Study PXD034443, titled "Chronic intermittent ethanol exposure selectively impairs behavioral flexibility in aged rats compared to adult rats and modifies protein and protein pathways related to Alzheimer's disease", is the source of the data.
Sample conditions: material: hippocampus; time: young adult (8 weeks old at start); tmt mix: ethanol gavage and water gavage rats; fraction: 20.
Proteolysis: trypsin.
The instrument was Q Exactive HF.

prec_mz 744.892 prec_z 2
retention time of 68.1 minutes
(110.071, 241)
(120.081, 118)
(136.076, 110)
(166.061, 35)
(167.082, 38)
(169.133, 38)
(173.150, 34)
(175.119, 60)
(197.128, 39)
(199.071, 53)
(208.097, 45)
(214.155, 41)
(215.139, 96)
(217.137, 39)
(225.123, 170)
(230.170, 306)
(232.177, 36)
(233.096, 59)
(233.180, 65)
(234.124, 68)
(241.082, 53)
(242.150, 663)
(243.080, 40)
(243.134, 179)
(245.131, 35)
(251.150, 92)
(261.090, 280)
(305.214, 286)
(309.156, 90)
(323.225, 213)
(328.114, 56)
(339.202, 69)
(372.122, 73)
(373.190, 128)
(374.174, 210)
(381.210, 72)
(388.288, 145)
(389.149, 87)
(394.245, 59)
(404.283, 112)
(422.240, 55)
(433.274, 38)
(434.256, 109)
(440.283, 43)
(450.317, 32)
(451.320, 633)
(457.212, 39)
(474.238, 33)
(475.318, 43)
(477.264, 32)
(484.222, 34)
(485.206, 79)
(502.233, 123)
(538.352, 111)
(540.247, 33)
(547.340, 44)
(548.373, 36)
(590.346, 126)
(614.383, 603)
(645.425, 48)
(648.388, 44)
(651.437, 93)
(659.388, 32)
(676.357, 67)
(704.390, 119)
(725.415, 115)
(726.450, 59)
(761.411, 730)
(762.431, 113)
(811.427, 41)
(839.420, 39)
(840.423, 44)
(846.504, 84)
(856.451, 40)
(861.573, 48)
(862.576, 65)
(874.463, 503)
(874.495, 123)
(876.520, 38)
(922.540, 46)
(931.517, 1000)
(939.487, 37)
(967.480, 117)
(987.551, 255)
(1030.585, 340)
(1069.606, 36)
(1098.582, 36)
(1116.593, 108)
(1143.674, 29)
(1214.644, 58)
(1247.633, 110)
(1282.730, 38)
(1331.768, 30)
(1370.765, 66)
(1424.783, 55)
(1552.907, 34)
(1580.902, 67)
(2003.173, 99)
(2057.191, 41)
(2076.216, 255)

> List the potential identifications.
1. LQMELMEYK(+304.21) (99%)

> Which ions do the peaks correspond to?
242.150,b2
451.320,y1
614.383,y2
874.463,y4
305.214,tag ion
987.551,y5
374.174,MEL internal
225.123,b2-NH3
373.190,b3
502.233,b4
725.415,y3-H2O
1247.633,y7
136.076,Y immonium
1116.593,y6
389.149,QME internal
485.206,b4-NH3
214.155,a2
856.451,y4-H2O
1098.582,y6-H2O
484.222,b4-H2O
474.238,a4

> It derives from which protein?
Kinesin-like protein KIF21B (Kif21b, F1M5N7), residues 396 to 404; number of other genes with the same peptide: 2.

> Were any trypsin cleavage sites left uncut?
No, none.

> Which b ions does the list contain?
b2, b3 and b4.